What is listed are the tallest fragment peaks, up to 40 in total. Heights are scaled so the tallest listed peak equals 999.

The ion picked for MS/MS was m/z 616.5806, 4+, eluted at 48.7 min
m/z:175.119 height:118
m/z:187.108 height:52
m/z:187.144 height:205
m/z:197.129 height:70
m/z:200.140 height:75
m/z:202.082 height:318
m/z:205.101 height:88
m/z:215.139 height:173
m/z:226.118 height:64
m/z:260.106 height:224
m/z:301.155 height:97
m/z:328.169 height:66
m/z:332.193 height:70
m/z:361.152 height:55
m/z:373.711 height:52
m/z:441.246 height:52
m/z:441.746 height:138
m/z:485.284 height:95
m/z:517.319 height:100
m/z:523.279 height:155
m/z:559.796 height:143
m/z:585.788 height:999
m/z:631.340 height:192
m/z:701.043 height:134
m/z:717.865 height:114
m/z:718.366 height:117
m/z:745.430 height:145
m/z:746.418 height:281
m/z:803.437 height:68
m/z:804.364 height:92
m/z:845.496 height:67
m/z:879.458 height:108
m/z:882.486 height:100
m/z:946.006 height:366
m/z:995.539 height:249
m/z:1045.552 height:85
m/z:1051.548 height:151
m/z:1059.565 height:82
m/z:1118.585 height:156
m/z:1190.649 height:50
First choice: LTMQVSSLQREPFTVTQGKGQK
Certainty: 0.90
Mods: none
Formula: C106H179N31O34S
Error: -0.7 ppm
Explained intensity: 30%
Cleavages seen: 7 of 21
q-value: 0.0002
Organism: Mus musculus
Precursor neutral mass: 2462.293 Da
Residues the ladder does not order: L1-T2, S6-E11, P12-V15, T16-K19, G20-K22
Ion assignments: a2 187.144; b2-H2O 197.129; b2 215.139; b3-H2O 328.169; y3 332.193; TMQ internal 361.152; y7 2+ 373.711; SLQR internal 485.284; y7 746.418; y17 2+ 946.006; y18 2+ 995.539; y19 2+ 1059.565; y11 1190.649

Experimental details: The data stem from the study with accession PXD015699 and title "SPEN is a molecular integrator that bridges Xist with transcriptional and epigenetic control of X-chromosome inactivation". Derived from Mus musculus. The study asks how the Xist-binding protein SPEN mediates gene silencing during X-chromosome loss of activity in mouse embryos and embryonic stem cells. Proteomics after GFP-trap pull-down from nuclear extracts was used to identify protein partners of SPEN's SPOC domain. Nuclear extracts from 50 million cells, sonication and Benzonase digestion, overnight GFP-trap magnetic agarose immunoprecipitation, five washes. The peptides come from proteins digested with trypsin. Spectra were recorded on Q Exactive HF-X using HCD fragmentation.